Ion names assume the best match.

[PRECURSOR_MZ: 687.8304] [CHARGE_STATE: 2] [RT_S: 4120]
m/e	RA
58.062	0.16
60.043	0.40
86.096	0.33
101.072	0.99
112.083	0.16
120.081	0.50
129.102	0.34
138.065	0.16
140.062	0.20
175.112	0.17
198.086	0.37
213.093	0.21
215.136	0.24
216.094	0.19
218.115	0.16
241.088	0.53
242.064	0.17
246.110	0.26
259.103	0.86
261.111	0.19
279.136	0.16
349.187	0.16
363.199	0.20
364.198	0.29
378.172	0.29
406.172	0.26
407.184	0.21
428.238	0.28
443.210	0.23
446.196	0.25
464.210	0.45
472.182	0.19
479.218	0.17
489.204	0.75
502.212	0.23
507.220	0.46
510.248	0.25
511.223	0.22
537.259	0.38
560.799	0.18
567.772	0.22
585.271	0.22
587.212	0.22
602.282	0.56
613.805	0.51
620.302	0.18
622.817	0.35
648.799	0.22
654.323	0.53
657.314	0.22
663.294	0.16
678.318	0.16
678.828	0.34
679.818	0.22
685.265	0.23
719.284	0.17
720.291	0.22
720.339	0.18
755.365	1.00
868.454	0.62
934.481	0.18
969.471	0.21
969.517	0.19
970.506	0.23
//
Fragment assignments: 60.043 is S immonium | 86.096 is L/I immonium | 101.072 is Q immonium | 120.081 is F immonium | 246.110 is internal-TGS | 259.103 is b2+ | 363.199 is y3+ | 378.172 is a3+ | 406.172 is b3+ | 489.204 is b4-H2O+ | 507.220 is b4+ | 613.805 is y11-H2O++ | 620.302 is b5+ | 622.817 is y11++ | 654.323 is y6+ | 678.828 is p-H2O++ | 755.365 is y7+ | 868.454 is y8+
Putative peptide: [Carbamyl]-SQFTITGSFTSR
Conf.: 90%
Calculated mass: 1373.6575 Da
Error: -8.2 ppm
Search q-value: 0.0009
From protein: Large ribosomal subunit protein eL20 (rplX, I3R0W1)
Position in protein: 2-13
Precursor neutral mass: 1373.646 Da
Stretches of unproven order: G7-F9, T10-R12

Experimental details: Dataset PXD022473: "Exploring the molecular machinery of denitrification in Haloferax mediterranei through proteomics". The sample was sourced from Haloferax mediterranei ATCC 33500. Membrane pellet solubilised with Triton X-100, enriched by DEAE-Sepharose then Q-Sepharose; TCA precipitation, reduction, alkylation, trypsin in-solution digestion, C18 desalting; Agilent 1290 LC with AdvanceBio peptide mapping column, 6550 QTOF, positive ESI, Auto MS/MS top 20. The sample: strain: R-4 (ATCC 33500); material: membrane fraction (detergent micelles); genotype: wild type; treatment: anaerobic with 50 mM nitrate (denitrifying); time: 6 days anaerobic incubation; medium: 20% salt water with 0.5% yeast extract; extract: Triton X-100 solubilised membrane proteins; method: reversed-phase peptide LC, positive ESI QTOF, Auto MS/MS. For digestion, trypsin was used. Fragmentation = CID.